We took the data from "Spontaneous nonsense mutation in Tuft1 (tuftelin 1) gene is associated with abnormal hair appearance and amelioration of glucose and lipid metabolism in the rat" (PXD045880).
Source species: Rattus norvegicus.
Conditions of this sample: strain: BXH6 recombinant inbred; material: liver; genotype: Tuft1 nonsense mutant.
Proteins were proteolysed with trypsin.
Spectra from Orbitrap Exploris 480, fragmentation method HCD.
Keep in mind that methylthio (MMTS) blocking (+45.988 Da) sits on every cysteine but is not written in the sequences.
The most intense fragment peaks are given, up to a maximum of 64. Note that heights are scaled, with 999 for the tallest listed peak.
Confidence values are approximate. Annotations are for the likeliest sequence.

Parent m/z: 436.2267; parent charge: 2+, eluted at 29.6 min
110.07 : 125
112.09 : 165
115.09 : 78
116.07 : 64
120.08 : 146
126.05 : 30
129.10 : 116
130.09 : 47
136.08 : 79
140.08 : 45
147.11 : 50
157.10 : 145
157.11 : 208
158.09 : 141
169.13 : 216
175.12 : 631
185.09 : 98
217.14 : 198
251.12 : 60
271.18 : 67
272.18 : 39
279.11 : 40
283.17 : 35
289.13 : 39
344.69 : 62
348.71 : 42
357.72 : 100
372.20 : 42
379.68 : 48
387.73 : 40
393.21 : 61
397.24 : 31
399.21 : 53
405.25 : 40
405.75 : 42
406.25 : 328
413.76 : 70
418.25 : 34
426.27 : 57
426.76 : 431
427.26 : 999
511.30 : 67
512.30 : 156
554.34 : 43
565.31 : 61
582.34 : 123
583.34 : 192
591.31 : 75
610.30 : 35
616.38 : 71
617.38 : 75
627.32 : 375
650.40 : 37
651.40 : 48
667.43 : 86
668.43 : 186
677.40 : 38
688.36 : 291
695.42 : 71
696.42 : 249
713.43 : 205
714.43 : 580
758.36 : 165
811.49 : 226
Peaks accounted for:
175.12  y1
399.21  y3
512.30  y4
627.32  y5
758.36  y6
379.68  y6^2
157.11  y1-18
158.09  y1-17
217.14  a2
110.07  imm H
112.09  imm R-17
Candidates, best first:
  LMDLSHR [99%]
Calculated monoisotopic mass: 870.4382 Da; Precursor mass error: +0.8 ppm; Share of listed intensity explained: 26%; Cleavages seen: 5 of 6; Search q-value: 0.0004; Source protein: Nuclear pore complex protein Nup54 (Nup54, P70582); Organism: Rattus norvegicus; Measured neutral mass: 870.439 Da